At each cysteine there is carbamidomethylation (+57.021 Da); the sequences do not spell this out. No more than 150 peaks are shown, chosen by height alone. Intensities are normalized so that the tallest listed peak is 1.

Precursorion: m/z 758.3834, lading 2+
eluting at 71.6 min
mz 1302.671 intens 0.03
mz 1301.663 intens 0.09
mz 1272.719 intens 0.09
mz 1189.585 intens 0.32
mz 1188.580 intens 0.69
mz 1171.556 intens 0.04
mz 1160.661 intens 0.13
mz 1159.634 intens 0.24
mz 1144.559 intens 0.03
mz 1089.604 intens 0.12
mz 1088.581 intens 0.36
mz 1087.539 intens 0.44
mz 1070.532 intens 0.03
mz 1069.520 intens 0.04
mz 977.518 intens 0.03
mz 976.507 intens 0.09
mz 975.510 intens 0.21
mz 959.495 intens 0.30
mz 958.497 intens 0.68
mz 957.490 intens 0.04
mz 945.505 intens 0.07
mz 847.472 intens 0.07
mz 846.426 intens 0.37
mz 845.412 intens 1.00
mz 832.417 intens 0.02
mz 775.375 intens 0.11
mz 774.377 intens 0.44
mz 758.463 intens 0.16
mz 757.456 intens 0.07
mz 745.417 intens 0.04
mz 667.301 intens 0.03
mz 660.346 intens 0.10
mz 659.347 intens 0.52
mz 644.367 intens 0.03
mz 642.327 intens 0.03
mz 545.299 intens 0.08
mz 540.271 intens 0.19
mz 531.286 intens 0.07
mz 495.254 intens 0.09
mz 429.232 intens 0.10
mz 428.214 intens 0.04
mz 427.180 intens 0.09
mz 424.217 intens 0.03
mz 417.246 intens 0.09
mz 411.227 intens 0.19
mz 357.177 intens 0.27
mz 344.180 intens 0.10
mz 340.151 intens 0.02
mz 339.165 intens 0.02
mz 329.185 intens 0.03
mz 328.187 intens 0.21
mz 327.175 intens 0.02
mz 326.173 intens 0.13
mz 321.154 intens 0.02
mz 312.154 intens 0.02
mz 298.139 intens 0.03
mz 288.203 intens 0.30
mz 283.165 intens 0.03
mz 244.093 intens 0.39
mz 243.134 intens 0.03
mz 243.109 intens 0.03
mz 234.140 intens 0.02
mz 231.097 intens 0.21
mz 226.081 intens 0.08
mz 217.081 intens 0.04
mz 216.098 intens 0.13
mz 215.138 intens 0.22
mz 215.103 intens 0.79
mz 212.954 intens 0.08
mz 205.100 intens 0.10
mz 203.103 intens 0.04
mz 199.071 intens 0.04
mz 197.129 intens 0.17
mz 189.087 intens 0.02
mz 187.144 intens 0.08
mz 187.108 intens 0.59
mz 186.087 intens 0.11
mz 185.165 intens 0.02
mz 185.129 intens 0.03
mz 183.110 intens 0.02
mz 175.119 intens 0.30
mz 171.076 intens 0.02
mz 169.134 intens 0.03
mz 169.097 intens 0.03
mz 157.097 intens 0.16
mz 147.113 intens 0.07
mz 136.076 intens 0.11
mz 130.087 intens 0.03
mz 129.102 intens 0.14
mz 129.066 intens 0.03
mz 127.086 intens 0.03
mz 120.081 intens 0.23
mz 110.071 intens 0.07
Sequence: DVITEIADNQEIR
Posterior probability: 99%
PTMs: none
Calculated monoisotopic mass: 1514.7577 Da
Error: -3.6 ppm
From protein: NTR domain-containing protein (DPMN_172131, A0A9D4E2J1)
Organism: Dreissena polymorpha
Observed mass: 1514.752 Da
Stretches of unproven order: D1-V2
Fragment annotation: [(175.12, "y1"), (185.13, "internal IA"), (187.11, "a2"), (187.14, "internal IT-CO"), (197.13, "internal IT-H2O"), (203.10, "internal TE-CO"), (215.10, "b2"), (215.14, "internal IT"), (231.10, "internal TE"), (243.11, "internal NQ"), (243.13, "internal EI"), (288.20, "y2"), (326.17, "internal ITE-H2O"), (327.18, "internal ITE-H2O 13C"), (328.19, "b3"), (344.18, "internal ITE"), (411.23, "b4-H2O"), (417.25, "y3"), (429.23, "b4"), (540.27, "b5-H2O"), (545.30, "y4"), (642.33, "y5-NH3"), (659.35, "y5"), (660.35, "y5 13C"), (774.38, "y6"), (775.38, "y6 13C"), (845.41, "y7"), (958.50, "y8"), (959.50, "y8 13C"), (1069.52, "y9-H2O"), (1070.53, "y9-H2O 13C"), (1087.54, "y9"), (1171.56, "y10-NH3"), (1188.58, "y10"), (1189.59, "y10 13C"), (1301.66, "y11"), (1302.67, "y11 13C")]
Another precursor seems to contribute: NELALETTLNEIR [z=2] - b2 244.09, b3 357.18, b4 428.21, y4 531.29, y6 745.42, y8 975.51, y10 1159.63, y11 1272.72

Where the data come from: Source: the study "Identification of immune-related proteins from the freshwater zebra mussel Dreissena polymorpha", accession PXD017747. organism=Dreissena polymorpha. The enzyme used for digestion was trypsin. The mass spectrometer used for acquisition was Q Exactive HF.